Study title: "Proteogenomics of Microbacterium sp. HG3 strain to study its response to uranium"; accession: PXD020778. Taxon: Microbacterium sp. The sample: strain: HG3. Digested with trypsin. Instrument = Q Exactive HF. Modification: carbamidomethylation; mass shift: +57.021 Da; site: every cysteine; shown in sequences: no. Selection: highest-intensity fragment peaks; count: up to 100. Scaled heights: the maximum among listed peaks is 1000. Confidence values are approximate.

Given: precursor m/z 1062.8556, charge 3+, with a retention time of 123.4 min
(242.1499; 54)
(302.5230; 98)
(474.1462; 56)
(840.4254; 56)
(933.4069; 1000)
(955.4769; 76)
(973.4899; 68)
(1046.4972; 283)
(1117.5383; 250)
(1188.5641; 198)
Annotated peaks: 242.1499 (LQ internal), 933.4069 (y8), 955.4769 (b10-H2O), 973.4899 (b10), 1046.4972 (y9), 1117.5383 (y10), 1188.5641 (y11)
ID: TATLDESLAALQVIADDGDVAALPTCDVADR
Estimated probability: 60%